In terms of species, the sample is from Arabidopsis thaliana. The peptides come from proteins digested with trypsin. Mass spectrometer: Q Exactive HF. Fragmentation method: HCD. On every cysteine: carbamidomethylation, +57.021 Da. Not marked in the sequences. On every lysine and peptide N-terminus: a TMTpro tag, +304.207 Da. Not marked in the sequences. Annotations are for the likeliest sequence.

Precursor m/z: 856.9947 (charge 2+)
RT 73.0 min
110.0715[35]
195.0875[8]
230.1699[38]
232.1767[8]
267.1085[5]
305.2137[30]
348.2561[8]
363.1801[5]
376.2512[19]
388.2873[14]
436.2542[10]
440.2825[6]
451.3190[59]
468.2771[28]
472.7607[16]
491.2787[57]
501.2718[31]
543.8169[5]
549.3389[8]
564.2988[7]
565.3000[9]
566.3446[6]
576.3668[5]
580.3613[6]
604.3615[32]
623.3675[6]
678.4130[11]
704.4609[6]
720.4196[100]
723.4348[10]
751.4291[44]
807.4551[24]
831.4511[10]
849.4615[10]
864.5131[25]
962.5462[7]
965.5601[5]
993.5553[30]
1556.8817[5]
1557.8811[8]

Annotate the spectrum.
y(1) = 451.32 | y(2) = 566.34 | y(3) = 623.37 | y(4) = 720.42 | y(5) = 849.46 | y(6) = 962.55 | b(1) = 376.25 | b(2) = 491.28 | b(3) = 604.36 | b(4) = 751.43 | b(5) = 864.51 | b(6) = 993.56 | y(5)-H2O = 831.45 | a(1) = 348.26 | a(3) = 576.37 | a(4) = 723.43 | a(6) = 965.56 | intact tag = 305.21

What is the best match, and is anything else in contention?
  ADLFLEPGDK: 90%

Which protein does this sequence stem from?
Persulfide dioxygenase ETHE1 homolog, mitochondrial (GLY3, Q9C8L4), residues 141 to 150; it is shared, with other genes numbering 3.

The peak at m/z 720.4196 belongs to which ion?
At m/z 720.4196: y(4), corresponding to the last 4 residues (PGDK), charge 1+.

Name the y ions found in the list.
y1, y2, y3, y4, y5 and y6.

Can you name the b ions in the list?
b1, b2, b3, b4, b5 and b6.